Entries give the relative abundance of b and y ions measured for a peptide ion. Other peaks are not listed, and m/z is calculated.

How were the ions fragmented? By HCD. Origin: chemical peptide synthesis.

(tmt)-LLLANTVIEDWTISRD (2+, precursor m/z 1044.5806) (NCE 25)
{343.254, 49} = b1; {377.178, 14} = y3; {456.338, 38} = b2; {569.422, 49} = b3; {640.460, 27} = b4; {754.502, 14} = b5; {777.389, 100} = y6; {855.550, 24} = b6
{892.416, 27} = y7; {954.619, 24} = b7; {978.062, 45} = b15++; {1021.458, 16} = y8; {1067.703, 17} = b8; {1134.543, 15} = y9; {1196.745, 19} = b9; {1233.611, 17} = y10
{1311.772, 72} = b10; {1448.702, 25} = y12; {1519.739, 28} = y13

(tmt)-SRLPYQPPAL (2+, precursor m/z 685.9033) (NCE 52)
{132.102, 11} = y1; {203.139, 30} = y2; {300.192, 100} = y3; {317.202, 34} = b1; {397.245, 51} = y4; {423.755, 15} = b5++; {473.303, 72} = b2; {487.785, 15} = b6++
{586.387, 9} = b3; {683.440, 11} = b4; {688.366, 4} = y6; {846.503, 26} = b5; {974.562, 6} = b6

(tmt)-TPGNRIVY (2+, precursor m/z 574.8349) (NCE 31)
{182.081, 6} = y1; {281.150, 8} = y2; {331.218, 58} = b1; {378.222, 44} = b5++; {409.730, 3} = y7++; {434.764, 16} = b6++; {484.298, 49} = b7++; {485.292, 7} = b3
{550.335, 2} = y4; {599.335, 6} = b4; {721.399, 3} = y6; {755.436, 1} = b5; {818.452, 100} = y7

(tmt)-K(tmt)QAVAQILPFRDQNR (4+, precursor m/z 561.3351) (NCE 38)
{175.119, 47} = y1; {289.162, 4} = y2; {294.218, 21} = b1++; {358.247, 16} = b2++; {393.766, 25} = b3++; {417.220, 33} = y3; {443.300, 27} = b4++; {466.738, 5} = y7++
{478.818, 41} = b5++; {523.281, 3} = y8++; {532.247, 6} = y4; {542.848, 100} = b6++; {587.428, 5} = b1; {599.390, 32} = b7++; {609.373, 16} = b12+++; {643.852, 5} = y10++
{655.932, 5} = b8++; {679.370, 10} = y11++; {690.074, 8} = b14+++; {728.905, 5} = y12++; {828.452, 5} = y14++; {932.470, 3} = y7

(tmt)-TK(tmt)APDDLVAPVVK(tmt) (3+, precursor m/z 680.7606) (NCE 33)
{331.218, 1} = b1; {336.236, 15} = y4++; {344.742, 2} = b2++; {371.755, 3} = y5++; {376.276, 18} = y1; {380.260, 5} = b3++; {475.344, 26} = y2; {486.300, 27} = b5++
{543.813, 100} = b6++; {574.413, 9} = y3; {600.355, 64} = b7++; {649.890, 69} = b8++; {671.465, 69} = y4; {685.408, 62} = b9++; {688.476, 2} = b2; {733.935, 2} = b10++
{742.502, 28} = y5; {759.513, 3} = b3; {783.469, 3} = b11++; {841.571, 6} = y6; {954.655, 6} = y7; {971.593, 1} = b5; {1069.682, 4} = y8; {1086.620, 5} = b6
{1199.704, 4} = b7; {1281.762, 1} = y10; {1298.772, 6} = b8; {1369.809, 6} = b9

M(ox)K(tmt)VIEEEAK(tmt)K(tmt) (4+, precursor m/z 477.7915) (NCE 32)
{253.154, 2} = b2++; {302.688, 15} = b3++; {359.230, 10} = b4++; {367.270, 9} = y2++; {376.276, 17} = y1; {402.789, 23} = y3++; {423.751, 2} = b5++; {467.310, 41} = y4++
{488.273, 2} = b6++; {505.301, 16} = b2; {511.630, 1} = b9+++; {531.832, 77} = y5++; {596.353, 100} = y6++; {604.369, 10} = b3; {652.895, 46} = y7++; {702.429, 4} = y8++
{717.453, 2} = b4

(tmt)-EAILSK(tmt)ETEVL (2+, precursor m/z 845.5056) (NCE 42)
{132.102, 3} = y1; {231.170, 16} = y2; {359.213, 79} = b1; {360.213, 10} = y3; {430.250, 100} = b2; {543.334, 80} = b3; {550.858, 14} = b6++; {574.342, 5} = y8++
{615.379, 21} = b7++; {656.418, 41} = b4; {665.903, 19} = b8++; {666.403, 15} = y10++; {730.424, 29} = b9++; {743.450, 18} = b5; {779.958, 5} = b10++; {947.561, 5} = y6
{1034.593, 9} = y7; {1147.677, 7} = y8; {1331.798, 4} = y10